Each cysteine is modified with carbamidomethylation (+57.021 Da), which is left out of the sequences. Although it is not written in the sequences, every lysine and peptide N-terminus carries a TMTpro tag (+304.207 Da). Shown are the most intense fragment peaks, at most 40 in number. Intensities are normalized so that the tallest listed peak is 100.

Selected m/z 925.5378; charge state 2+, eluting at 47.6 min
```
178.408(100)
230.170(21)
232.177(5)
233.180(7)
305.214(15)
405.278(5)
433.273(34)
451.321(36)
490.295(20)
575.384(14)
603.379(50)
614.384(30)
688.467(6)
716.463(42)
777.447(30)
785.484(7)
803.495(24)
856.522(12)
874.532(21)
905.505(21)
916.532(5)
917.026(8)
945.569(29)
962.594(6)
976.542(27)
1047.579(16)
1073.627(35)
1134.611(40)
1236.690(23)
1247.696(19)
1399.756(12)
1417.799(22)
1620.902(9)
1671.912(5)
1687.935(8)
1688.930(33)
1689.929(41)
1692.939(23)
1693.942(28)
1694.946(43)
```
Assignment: QGLISAAQYYK 0.99
PTMs: only the fixed ones
Elemental formula: C73[13C]14H138N16[15N]4O23
Precursor error: +0.8 ppm
Share of listed intensity explained: 65%
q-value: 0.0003
Source protein: E3 ubiquitin-protein ligase ZNF598 (ZNF598, Q86UK7)
Protein positions: 787-797
Neutral mass: 1849.061 Da
Order not shown by the fragments: none
Matched peaks: {"305.21": "whole tag", "405.28": "a1", "433.27": "b1", "451.32": "y1", "490.30": "b2", "575.38": "a3", "603.38": "b3", "614.38": "y2", "688.47": "a4", "716.46": "b4", "777.45": "y3", "785.48": "b5-H2O", "803.50": "b5", "856.52": "b6-H2O", "874.53": "b6", "905.51": "y4", "916.53": "precursor-H2O^2+", "917.03": "precursor-NH3^2+", "945.57": "b7", "976.54": "y5", "1047.58": "y6", "1073.63": "b8", "1134.61": "y7", "1236.69": "b9", "1247.70": "y8", "1399.76": "b10", "1417.80": "y10"}

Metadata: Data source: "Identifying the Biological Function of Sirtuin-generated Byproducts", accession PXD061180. The analysed material came from Homo sapiens. Recorded for this sample: strain: HCT116; material: cell lysate; extract: soluble fraction after 48-58 °C heat gradient; multiplexed treatments: water control, O-acetyl-ADP-ribose, ADP-ribose, nicotinamide, NAD, AMP (1 mM each). Proteins were proteolysed with trypsin. Precursors were fragmented using HCD; instrument: Orbitrap Fusion Lumos.